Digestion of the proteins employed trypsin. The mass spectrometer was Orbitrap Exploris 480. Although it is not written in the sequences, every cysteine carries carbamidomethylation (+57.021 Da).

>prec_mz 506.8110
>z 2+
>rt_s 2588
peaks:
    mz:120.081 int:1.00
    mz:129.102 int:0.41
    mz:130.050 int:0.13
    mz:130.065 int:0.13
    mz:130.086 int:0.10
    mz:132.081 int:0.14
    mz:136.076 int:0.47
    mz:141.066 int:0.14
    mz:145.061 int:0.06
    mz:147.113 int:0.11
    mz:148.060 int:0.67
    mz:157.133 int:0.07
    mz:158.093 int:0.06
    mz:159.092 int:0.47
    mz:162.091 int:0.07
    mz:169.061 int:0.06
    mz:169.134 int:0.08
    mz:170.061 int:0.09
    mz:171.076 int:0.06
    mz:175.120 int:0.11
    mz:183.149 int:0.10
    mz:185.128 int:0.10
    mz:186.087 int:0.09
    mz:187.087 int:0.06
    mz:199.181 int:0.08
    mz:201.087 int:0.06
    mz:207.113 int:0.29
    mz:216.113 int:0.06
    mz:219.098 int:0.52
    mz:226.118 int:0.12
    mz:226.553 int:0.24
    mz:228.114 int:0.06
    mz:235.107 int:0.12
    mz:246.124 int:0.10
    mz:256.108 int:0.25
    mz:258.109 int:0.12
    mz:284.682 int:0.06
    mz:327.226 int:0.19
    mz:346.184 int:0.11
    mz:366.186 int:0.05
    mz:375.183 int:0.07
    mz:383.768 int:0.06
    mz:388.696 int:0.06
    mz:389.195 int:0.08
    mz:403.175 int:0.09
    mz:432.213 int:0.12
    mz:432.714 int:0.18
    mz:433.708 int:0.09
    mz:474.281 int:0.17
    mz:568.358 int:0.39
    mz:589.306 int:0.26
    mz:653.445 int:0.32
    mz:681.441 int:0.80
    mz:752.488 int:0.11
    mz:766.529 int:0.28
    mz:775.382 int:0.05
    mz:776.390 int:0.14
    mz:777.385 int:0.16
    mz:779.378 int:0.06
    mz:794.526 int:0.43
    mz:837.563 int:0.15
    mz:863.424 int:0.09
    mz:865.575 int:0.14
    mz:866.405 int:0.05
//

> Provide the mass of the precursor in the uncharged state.
1011.607 Da. Working: subtract the proton mass 1.00728 from the m/z, then multiply by 2.

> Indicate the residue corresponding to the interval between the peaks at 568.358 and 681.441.
For a gap of 113.083, the match is leucine or isoleucine (L/I), with residue mass 113.084.

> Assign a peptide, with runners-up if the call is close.
IIRGQILAE - near certain, 98%

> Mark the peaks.
130.05 = y_1-H2O+; 148.06 = y_1+; 199.18 = a_2+; 201.09 = y_2-H2O+; 219.10 = y_2+; 284.68 = b_5++; 568.36 = b_5+; 653.45 = a_6+; 681.44 = b_6+; 766.53 = a_7+; 794.53 = b_7+

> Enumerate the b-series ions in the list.
b5, b6 and b7.

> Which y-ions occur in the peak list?
y1 and y2.